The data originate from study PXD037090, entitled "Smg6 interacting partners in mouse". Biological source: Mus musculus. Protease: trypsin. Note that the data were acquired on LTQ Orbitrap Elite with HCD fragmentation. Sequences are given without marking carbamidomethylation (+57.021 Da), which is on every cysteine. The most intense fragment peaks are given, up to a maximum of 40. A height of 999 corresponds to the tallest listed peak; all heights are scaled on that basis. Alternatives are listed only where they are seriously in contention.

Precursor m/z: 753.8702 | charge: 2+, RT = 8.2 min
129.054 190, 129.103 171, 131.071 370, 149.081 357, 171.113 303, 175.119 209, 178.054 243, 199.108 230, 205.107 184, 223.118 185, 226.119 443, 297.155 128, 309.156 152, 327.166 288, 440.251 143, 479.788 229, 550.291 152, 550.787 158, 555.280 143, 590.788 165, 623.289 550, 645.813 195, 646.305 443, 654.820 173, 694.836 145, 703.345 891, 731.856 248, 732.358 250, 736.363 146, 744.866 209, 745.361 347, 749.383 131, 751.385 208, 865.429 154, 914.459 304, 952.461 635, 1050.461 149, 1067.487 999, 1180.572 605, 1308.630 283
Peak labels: 171.113 = a2, 175.119 = y1, 199.108 = b2, 226.119 = internal PQ, 309.156 = b3-H2O, 327.166 = b3, 440.251 = b4, 555.280 = b5, 590.788 = y10^2+, 623.289 = y5, 645.813 = y11-H2O^2+, 646.305 = y11-NH3^2+, 654.820 = y11^2+, 694.836 = y12-NH3^2+, 703.345 = y12^2+, 744.866 = prec-H2O^2+, 745.361 = prec-NH3^2+, 751.385 = y6, 865.429 = y7, 952.461 = y8, 1050.461 = y9-NH3, 1067.487 = y9, 1180.572 = y10, 1308.630 = y11
Putative peptide: TPQIDSNKGNNYR
Certainty: 0.99
PTMs: none; Precursor mass error: +2.4 ppm; Matched intensity: 70%; Organism: Mus musculus; Neutral mass: 1505.726 Da; Residues the ladder does not order: G9-Y12